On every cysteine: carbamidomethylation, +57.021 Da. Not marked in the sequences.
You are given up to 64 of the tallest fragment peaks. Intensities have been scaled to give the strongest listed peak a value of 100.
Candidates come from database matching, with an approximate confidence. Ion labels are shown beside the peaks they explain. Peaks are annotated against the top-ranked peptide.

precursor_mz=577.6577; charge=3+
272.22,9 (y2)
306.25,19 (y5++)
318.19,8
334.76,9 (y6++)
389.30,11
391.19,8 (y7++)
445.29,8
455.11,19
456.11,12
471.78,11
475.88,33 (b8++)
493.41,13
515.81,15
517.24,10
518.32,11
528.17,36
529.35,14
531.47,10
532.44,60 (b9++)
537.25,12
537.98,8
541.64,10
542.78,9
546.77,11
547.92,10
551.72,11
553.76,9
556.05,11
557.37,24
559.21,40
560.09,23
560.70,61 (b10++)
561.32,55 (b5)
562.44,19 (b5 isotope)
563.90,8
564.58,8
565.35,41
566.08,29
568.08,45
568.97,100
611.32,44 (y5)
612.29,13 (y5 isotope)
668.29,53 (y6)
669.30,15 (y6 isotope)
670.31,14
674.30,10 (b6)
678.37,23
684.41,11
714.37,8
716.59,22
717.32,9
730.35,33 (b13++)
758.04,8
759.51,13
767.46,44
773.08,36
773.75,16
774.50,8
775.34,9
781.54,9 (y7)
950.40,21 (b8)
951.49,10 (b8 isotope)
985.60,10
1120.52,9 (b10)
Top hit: LHVNPIFEIGPLEPR (very strong)
Elemental formula: C81H127N21O21 | Theoretical neutral mass: 1729.9515 Da | Precursor mass error: -0.2 ppm | Protein match: Formamidase (KP509_14G081500, A0A8T2TDJ1) | Location: 318-332 | Species: Ceratopteris richardii | Stretches of unproven order: L1-P5, F7-E8, P11-E13, P14-R15

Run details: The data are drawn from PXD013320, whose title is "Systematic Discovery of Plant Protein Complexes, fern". In terms of species, the sample is from Ceratopteris richardii. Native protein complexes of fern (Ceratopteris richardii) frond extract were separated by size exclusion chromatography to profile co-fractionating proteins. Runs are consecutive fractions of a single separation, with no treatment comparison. Sample conditions: run type: fraction series; material: frond extract; extract: native extract, size exclusion chromatography. Digestion was done with trypsin. Spectra from Orbitrap Fusion. MS2 resolution: low (0.5 m/z tolerance).